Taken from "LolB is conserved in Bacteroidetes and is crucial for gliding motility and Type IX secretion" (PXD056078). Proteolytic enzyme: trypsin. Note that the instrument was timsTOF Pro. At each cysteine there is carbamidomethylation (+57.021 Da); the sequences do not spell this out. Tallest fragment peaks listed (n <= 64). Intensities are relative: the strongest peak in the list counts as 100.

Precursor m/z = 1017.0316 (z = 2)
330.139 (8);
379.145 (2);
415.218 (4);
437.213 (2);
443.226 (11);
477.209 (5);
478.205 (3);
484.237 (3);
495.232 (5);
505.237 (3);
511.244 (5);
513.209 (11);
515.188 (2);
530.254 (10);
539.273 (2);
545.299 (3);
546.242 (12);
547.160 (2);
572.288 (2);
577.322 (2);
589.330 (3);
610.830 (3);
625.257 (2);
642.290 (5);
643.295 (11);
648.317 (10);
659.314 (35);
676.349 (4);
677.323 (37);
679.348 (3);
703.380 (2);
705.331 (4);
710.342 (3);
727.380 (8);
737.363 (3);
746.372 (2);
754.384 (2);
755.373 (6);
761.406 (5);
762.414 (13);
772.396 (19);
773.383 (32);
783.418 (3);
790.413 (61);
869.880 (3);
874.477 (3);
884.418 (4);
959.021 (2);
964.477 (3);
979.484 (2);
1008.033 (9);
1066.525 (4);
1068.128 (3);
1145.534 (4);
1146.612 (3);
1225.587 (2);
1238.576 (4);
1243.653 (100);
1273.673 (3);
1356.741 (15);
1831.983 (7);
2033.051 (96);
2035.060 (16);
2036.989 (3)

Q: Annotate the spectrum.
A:
330.14 b3
415.22 internal ITEA
443.23 b4
530.25 b5
648.32 y6
659.31 b6-H2O
677.32 b6
761.41 y7
762.41 a7
772.40 b7-H2O
773.38 b7-NH3
790.41 b7
874.48 y8
1008.03 precursor-H2O^2
1146.61 y11
1243.65 y12
1356.74 y13
1831.98 y17
2033.05 precursor

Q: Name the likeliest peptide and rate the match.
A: SNQLSFLPTGNIITEAEAK - secure, 99%

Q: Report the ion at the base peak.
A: m/z 1243.653 is labelled y12, which refers to the last 12 residues (PTGNIITEAEAK), charge 1+.

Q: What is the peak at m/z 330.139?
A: What appears at m/z 330.139 is b3, namely the first 3 residues (SNQ), charge 1+.

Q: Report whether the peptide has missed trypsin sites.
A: No.

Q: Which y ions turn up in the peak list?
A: y6, y7, y8, y11, y12, y13 and y17.